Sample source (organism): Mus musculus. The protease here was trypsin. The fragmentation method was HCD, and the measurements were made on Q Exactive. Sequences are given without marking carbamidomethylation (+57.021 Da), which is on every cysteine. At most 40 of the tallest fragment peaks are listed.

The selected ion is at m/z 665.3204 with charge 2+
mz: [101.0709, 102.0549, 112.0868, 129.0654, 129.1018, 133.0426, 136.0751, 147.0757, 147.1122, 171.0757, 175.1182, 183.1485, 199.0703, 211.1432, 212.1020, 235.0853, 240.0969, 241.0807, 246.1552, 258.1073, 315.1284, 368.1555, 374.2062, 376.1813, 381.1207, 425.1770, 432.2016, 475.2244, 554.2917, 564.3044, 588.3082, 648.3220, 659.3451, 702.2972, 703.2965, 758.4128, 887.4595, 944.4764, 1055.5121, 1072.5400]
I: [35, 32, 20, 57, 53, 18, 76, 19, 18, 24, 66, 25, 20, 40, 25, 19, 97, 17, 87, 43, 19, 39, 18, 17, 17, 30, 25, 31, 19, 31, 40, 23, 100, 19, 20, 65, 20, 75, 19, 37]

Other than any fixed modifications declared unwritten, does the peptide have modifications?
Nope.

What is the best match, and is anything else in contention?
EQQGEVALNDAR
Posterior probability: 0.99

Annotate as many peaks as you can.
y(1) 175.1182
y(2) 246.1552
y(4) 475.2244
y(5) 588.3082
y(6) 659.3451
y(7) 758.4128
y(8) 887.4595
y(9) 944.4764
y(10) 1072.5400
b(2) 258.1073
y(10)-17 1055.5121
b(2)-18 240.0969
b(2)-17 241.0807
b(3)-18 368.1555
b(4)-18 425.1770
a(1) 102.0549
internal QGE 315.1284
Q immonium 101.0709
R-17 immonium 112.0868

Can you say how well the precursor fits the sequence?
The calculated m/z equals 665.3233; accordingly, the error equals -4.4 ppm.

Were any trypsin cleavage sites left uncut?
Missed sites: 0.

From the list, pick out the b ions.
b2.